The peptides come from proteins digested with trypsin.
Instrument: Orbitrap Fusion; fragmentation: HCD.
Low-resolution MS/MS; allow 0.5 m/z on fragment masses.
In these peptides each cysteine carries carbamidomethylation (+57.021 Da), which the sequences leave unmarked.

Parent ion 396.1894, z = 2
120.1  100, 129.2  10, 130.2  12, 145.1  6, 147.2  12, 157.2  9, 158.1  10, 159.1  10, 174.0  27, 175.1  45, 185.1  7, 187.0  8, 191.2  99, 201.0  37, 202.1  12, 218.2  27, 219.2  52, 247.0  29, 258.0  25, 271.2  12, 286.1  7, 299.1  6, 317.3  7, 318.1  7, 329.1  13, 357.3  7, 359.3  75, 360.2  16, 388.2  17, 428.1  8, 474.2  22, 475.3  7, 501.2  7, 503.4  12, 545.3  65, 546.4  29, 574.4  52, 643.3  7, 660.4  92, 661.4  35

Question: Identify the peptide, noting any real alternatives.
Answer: MDADALR, confident

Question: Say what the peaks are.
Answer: 157.2: y1-H2O, 158.1: y1-NH3, 175.1: y1, 219.2: a2, 247.0: b2, 271.2: y2-NH3, 318.1: b3, 359.3: y3, 360.2: y3 iso1, 474.2: y4, 475.3: y4 iso1, 545.3: y5, 546.4: y5 iso1, 643.3: y6-NH3, 660.4: y6, 661.4: y6 iso1